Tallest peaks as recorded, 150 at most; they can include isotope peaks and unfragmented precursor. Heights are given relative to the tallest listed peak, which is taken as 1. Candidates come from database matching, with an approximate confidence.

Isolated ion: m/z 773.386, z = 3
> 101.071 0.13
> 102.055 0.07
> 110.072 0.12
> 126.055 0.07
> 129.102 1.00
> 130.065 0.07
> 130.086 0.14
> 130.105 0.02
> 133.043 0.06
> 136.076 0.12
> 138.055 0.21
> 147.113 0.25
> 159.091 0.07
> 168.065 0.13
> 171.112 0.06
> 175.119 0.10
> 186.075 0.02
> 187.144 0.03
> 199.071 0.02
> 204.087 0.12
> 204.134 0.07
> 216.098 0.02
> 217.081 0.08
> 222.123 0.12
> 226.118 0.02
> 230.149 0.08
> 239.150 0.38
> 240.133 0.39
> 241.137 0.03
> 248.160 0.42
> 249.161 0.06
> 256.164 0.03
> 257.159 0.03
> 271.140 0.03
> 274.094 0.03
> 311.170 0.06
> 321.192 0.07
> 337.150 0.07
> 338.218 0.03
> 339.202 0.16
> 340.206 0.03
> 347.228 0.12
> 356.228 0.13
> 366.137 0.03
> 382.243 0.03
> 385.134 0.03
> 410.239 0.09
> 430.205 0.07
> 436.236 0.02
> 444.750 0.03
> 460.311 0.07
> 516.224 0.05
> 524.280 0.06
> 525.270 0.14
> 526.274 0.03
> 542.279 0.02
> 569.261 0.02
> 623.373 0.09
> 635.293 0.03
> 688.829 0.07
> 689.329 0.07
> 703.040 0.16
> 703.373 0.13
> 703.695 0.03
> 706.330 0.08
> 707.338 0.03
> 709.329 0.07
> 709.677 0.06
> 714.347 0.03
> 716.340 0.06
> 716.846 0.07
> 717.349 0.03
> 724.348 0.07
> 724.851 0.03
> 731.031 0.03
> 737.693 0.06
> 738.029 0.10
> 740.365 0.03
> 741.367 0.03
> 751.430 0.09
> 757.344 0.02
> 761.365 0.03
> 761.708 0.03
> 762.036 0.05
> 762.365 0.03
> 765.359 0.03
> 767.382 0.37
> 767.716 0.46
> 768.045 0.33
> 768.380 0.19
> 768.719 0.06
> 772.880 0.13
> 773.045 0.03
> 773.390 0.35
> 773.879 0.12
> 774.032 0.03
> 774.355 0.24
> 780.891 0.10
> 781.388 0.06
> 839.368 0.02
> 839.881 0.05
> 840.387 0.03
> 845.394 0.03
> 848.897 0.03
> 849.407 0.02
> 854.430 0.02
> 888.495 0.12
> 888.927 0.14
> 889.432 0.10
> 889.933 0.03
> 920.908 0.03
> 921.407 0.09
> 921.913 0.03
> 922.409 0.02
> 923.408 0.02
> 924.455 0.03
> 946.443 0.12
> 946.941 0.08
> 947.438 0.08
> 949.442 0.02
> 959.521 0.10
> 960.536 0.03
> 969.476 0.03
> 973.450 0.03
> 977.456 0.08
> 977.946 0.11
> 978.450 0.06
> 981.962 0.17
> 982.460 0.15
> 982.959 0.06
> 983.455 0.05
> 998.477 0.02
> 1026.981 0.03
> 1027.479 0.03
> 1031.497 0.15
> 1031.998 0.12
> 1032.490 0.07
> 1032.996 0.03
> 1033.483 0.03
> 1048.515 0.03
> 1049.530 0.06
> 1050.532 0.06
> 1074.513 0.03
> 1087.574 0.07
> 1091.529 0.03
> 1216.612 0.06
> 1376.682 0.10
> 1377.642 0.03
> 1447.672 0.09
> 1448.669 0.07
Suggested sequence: QKVADSELAC[+57.0215]EQAHQYLVTK [0.99]
Theoretical neutral mass: 2317.1372 Da | Explained intensity: 67% | Backbone bonds with an ion: 17 of 19 | Source protein: EF-hand calcium-binding domain-containing protein 6 (EFCAB6, Q5THR3) | Taxon: Homo sapiens | Measured neutral mass: 2317.136 Da | Stretches of unproven order: Q1-K2, S6-E7
Fragment assignments: 129.102 y1-H2O, 767.716 parent-H2O³⁺ 13C, 248.160 y2, 240.133 b2-NH3, 239.150 b2-H2O, 767.382 parent-H2O³⁺, 768.045 parent-H2O³⁺ 13C2, 147.113 y1, 768.380 parent-H2O³⁺ 13C3, 981.962 y17²⁺, 339.202 b3-NH3, 1031.497 y18²⁺, 982.460 y17²⁺ 13C, 525.270 b5-NH3, 130.086 y1-NH3, 888.927 y15²⁺, 356.228 b3, 101.071 a1, 946.443 y16²⁺, 136.076 immonium Y, 110.072 immonium H, 1031.998 y18²⁺ 13C, 888.495 y7, 347.228 y3, 977.946 b17-NH3²⁺, 780.891 y13²⁺, 889.432 y15²⁺ 13C, 1376.682 y11, 959.521 y8, 751.430 y6, 410.239 b4-NH3, 1447.672 y12, 623.373 y5, 921.407 b16-NH3²⁺, 977.456 b17-H2O²⁺, 946.941 y16²⁺ 13C, 230.149 y2-H2O, 947.438 y16²⁺ 13C2, 217.081 internal SE, 724.348 y12²⁺, 102.055 immonium E, 1087.574 y9, 688.829 y11²⁺, 689.329 y11²⁺ 13C, 460.311 y4, 1448.669 y12 13C, 781.388 y13²⁺ 13C, 524.280 b5-H2O, 978.450 b17-NH3²⁺ 13C, 133.043 immonium C(cam), 1216.612 y10, 171.112 internal VA, 249.161 y2 13C, 982.959 y17²⁺ 13C2, 983.455 y17²⁺ 13C3, 839.881 b15-NH3²⁺, 444.750 y7²⁺, 1026.981 b18-H2O²⁺, 921.913 b16-NH3²⁺ 13C, 241.137 b2-NH3 13C, 1027.479 b18-H2O²⁺ 13C, 724.851 y12²⁺ 13C, 920.908 b16-H2O²⁺, 889.933 y15²⁺ 13C2, 840.387 b15-NH3²⁺ 13C, 740.365 b7-H2O, 338.218 b3-H2O, 973.450 y17-NH3²⁺, 257.159 b2, 340.206 b3-NH3 13C, 526.274 b5-NH3 13C, 839.368 b15-H2O²⁺, 922.409 b16-NH3²⁺ 13C2, 436.236 b8²⁺, 199.071 internal SE-H2O, 854.430 b8-NH3, 130.105 y1-H2O 13C

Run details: Sample origin: Homo sapiens. Experimental condition: material: ejaculated spermatozoa. Enzymatic digestion was performed using trypsin. MS/MS fragmentation: HCD.